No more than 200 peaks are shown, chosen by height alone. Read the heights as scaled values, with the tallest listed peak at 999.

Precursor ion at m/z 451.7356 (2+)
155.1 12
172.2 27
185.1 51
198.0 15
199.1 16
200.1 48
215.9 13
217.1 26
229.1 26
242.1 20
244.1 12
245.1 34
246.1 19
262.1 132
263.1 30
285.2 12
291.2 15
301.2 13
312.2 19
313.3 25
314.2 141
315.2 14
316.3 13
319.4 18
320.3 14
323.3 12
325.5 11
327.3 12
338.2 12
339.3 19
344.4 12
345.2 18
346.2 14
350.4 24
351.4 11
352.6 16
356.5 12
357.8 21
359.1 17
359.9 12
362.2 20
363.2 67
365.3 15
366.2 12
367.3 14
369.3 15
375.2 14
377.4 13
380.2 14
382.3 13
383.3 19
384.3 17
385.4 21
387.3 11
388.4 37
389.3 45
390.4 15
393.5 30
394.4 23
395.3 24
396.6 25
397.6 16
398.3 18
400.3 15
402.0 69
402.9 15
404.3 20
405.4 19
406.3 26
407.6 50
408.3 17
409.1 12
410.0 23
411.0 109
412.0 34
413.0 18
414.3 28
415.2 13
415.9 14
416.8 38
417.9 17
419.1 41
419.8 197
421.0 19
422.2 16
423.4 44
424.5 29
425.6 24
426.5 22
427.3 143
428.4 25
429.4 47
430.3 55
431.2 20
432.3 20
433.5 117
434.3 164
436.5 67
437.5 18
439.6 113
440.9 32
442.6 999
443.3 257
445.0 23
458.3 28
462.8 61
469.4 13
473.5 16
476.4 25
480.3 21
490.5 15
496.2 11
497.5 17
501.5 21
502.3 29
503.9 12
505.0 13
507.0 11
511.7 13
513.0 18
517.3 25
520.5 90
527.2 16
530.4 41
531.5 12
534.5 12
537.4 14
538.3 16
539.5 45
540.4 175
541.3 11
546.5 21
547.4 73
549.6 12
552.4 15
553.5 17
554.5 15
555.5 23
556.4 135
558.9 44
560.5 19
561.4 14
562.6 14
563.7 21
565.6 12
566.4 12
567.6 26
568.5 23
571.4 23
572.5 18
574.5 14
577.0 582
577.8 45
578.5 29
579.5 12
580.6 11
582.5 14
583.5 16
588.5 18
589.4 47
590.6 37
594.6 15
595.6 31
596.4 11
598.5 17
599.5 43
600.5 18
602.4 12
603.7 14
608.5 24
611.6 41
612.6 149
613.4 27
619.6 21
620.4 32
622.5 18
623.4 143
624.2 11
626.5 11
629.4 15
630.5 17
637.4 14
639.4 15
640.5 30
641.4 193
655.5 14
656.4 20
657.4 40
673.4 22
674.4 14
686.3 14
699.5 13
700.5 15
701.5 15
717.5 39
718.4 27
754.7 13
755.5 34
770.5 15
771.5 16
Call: M(+15.99)NTLIER(+10.01) - 99%
Modifications: oxidation on M1 and a heavy SILAC label on R7; Elemental formula: C30[13C]6H65N7[15N]4O13S; Cleavages seen: 6 of 6; Order taken from the database: none
Peak labels: 185.1: y1 | 245.1: b2-NH3 | 262.1: b2 | 314.2: y2 | 363.2: b3 | 427.3: y3 | 428.4: y3 isotope | 442.6: precursor-H2O++ | 540.4: y4 | 541.3: y4 isotope | 571.4: b5-H2O | 589.4: b5 | 623.4: y5-H2O | 624.2: y5-H2O isotope | 641.4: y5 | 755.5: y6

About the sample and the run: Source organism: Staphylococcus aureus subsp. aureus str. Newman. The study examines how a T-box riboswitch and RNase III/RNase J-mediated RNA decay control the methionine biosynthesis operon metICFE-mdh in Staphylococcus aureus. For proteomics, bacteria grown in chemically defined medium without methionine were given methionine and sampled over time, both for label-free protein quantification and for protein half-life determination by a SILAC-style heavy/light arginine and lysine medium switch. Proteins were subjected to digestion with trypsin. Fragmentation = CID. MS2 resolution: low (0.5 m/z tolerance).